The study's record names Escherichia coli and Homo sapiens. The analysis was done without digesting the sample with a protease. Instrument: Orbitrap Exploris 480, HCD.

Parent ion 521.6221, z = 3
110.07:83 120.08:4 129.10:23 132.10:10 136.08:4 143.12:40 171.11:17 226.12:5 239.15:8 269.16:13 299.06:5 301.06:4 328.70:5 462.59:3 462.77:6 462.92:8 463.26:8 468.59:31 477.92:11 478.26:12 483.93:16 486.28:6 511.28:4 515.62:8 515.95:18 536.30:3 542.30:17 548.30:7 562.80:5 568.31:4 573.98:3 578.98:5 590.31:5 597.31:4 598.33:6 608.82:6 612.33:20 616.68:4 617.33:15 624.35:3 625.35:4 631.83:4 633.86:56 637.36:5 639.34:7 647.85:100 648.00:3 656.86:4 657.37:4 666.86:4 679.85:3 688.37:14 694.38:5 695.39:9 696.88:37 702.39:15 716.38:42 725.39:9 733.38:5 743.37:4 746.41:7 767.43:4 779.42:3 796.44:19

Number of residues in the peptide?
It has 14 residues.

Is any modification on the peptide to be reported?
Modifications to report: none.

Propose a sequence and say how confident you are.
* AVTRNPQTARQAHL (very strong)

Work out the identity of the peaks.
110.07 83 Imm-H
120.08 4 n/a
129.10 23 n/a
132.10 10 y1
136.08 4 n/a
143.12 40 a2
171.11 17 b2
226.12 5 y4-NH3²⁺
239.15 8 n/a
269.16 13 y2
299.06 5 n/a
301.06 4 n/a
328.70 5 n/a
462.59 3 n/a
462.77 6 n/a
462.92 8 n/a
463.26 8 n/a
468.59 31 n/a
477.92 11 n/a
478.26 12 n/a
483.93 16 n/a
486.28 6 n/a
511.28 4 y9²⁺
515.62 8 precursor-H2O³⁺
515.95 18 precursor-NH3³⁺
536.30 3 n/a
542.30 17 b5
548.30 7 b10²⁺
562.80 5 n/a
568.31 4 y10²⁺
573.98 3 n/a
578.98 5 n/a
590.31 5 n/a
597.31 4 n/a
598.33 6 n/a
608.82 6 n/a
612.33 20 b11²⁺
616.68 4 n/a
617.33 15 n/a
624.35 3 y5
625.35 4 n/a
631.83 4 n/a
633.86 56 n/a
637.36 5 n/a
639.34 7 b12-NH3²⁺
647.85 100 b12²⁺
648.00 3 n/a
656.86 4 n/a
657.37 4 n/a
666.86 4 n/a
679.85 3 n/a
688.37 14 y12-NH3²⁺
694.38 5 n/a
695.39 9 y6
696.88 37 y12²⁺
702.39 15 n/a
716.38 42 b13²⁺
725.39 9 n/a
733.38 5 n/a
743.37 4 n/a
746.41 7 y13²⁺
767.43 4 n/a
779.42 3 y7-NH3
796.44 19 y7

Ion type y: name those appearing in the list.
y1, y2, y5, y6, y7, y9, y10, y12 and y13.